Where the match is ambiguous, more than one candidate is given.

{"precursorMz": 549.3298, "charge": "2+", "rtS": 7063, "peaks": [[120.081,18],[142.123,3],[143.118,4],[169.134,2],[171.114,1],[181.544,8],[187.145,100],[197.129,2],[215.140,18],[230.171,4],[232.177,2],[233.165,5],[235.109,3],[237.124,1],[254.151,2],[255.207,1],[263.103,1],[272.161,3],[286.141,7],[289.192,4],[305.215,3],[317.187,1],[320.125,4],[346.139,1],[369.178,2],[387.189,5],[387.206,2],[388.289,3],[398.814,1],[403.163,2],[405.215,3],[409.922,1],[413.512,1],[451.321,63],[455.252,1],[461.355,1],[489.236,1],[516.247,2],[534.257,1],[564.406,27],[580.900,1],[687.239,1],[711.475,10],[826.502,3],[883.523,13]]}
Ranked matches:
#1 TIGDFLK(+304.21)	weak
#2 TLGDFIK(+304.21)	weak
Fragment ions for the leading candidate:
451.321 y1
564.406 y2
711.475 y3
826.502 y4
883.523 y5
215.140 b2
272.161 b3
387.189 b4
534.257 b5
197.129 b2-H2O
254.151 b3-H2O
369.178 b4-H2O
516.247 b5-H2O
187.145 a2
143.118 IG-CO internal
171.114 IG internal
235.109 DF-CO internal
263.103 DF internal
286.141 IGD internal
320.125 GDF internal
120.081 F immonium
305.215 tag ion

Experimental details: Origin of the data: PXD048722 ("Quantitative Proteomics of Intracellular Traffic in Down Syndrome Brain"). Derived from Mus musculus. Sample details: strain: Ts65Dn x B6C3F1 offspring; material: cerebral cortex synaptic fraction; extract: Triton-insoluble synaptic fraction. Protease used: trypsin. Mass spectrometer used: Orbitrap Fusion.